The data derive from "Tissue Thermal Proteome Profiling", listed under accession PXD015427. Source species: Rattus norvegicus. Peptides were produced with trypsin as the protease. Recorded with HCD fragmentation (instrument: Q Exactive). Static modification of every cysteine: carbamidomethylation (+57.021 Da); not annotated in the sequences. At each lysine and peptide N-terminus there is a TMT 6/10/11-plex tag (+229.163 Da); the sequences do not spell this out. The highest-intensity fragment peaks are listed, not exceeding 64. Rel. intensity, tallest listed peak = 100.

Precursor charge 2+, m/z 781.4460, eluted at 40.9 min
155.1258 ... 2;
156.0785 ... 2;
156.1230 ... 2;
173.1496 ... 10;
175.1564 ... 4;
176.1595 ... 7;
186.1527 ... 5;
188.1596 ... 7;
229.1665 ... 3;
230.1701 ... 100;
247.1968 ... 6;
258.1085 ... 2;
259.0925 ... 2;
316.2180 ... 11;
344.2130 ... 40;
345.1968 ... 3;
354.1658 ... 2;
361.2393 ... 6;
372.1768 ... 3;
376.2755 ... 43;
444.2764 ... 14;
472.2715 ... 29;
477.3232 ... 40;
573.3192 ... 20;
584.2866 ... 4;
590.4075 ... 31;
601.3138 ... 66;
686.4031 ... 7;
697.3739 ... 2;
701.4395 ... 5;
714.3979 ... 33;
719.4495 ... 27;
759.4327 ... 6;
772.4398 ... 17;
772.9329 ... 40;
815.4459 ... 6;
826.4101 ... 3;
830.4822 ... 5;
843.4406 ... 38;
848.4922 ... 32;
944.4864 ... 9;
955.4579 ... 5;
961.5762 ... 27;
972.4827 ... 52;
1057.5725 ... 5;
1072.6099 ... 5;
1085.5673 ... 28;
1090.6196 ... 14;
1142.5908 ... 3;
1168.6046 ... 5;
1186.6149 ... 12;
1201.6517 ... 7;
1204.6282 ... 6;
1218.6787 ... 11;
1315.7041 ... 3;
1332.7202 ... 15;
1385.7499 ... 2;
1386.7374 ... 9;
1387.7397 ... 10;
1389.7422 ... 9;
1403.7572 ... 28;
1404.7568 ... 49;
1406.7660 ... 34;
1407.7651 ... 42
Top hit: NQEIEELTK (prob. 99%)
Modifications: only the fixed ones
Molecular formula: C62[13C]8H118N14[15N]2O23
Cleavages seen: 8 of 8
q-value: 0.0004
Source protein: Transforming, acidic coiled-coil containing protein 1 (Tacc1, A0ABK0LGK2)
Location: 772-780
Observed mass: 1560.877 Da
Residues the ladder does not order: none
Peak labels:
376.2755	y1
477.3232	y2
590.4075	y3
719.4495	y4
848.4922	y5
961.5762	y6
1090.6196	y7
1218.6787	y8
344.2130	b1
472.2715	b2
601.3138	b3
714.3979	b4
843.4406	b5
972.4827	b6
1085.5673	b7
1186.6149	b8
701.4395	y4-H2O
830.4822	y5-H2O
1072.6099	y7-H2O
1201.6517	y8-NH3
584.2866	b3-NH3
697.3739	b4-NH3
826.4101	b5-NH3
955.4579	b6-NH3
1168.6046	b8-H2O
316.2180	a1
444.2764	a2
573.3192	a3
686.4031	a4
815.4459	a5
944.4864	a6
1057.5725	a7
772.4398	p-H2O^2
772.9329	p-NH3^2
258.1085	internal QE
259.0925	internal EE
354.1658	internal EIE-H2O
372.1768	internal EIE
230.1701	tag ion